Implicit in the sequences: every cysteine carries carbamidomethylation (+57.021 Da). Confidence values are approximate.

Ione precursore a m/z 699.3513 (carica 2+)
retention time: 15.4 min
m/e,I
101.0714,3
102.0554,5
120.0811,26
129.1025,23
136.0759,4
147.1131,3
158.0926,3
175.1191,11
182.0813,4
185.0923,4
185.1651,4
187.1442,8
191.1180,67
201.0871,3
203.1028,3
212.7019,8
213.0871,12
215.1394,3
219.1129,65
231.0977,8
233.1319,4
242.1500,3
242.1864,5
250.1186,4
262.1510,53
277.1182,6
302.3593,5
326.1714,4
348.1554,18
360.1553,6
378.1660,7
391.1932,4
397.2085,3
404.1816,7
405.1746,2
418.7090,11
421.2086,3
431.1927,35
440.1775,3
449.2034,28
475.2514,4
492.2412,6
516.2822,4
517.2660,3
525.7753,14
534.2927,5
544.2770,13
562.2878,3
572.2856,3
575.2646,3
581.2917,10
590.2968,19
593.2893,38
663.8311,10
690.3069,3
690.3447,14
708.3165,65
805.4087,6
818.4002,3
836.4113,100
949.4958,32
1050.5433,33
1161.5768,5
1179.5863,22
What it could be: {"AFETIKDTTESR": "firm, 99%"}
Mods: none; Molecular formula: C59H96N16O23; Calculated mass: 1396.6834 Da; Share of listed intensity explained: 89%; Bonds covered: 11 of 11; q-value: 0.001; Precursor neutral mass: 1396.688 Da
Interpreted peaks: 102.0554 [imm E], 120.0811 [imm F], 158.0926 [y1-NH3], 175.1191 [y1], 185.0923 [int(TT-H2O)], 187.1442 [int(TI-CO)], 191.1180 [a2], 203.1028 [int(TT)], 213.0871 [int(ET-H2O)], 215.1394 [int(TI)], 219.1129 [b2], 231.0977 [int(ET)], 242.1864 [int(IK)], 262.1510 [y2], 277.1182 [int(FE)], 348.1554 [b3], 360.1553 [int(FET-H2O)], 378.1660 [int(FET)], 391.1932 [y3], 418.7090 [y7++], 421.2086 [a4], 431.1927 [b4-H2O], 449.2034 [b4], 475.2514 [y8++], 492.2412 [y4], 517.2660 [y9-NH3++], 525.7753 [y9++], 534.2927 [a5], 544.2770 [b5-H2O], 562.2878 [b5], 581.2917 [y10-H2O++], 590.2968 [y10++], 593.2893 [y5], 663.8311 [y11++], 690.3069 [y6-H2O], 690.3447 [precursor-H2O++], 708.3165 [y6], 805.4087 [b7], 818.4002 [y7-H2O], 836.4113 [y7], 949.4958 [y8], 1050.5433 [y9], 1161.5768 [y10-H2O], 1179.5863 [y10]

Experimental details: Organism of origin: Legionella pneumophila. The enzyme used for digestion was trypsin. Instrument used: Q Exactive. Fragmentation used: HCD.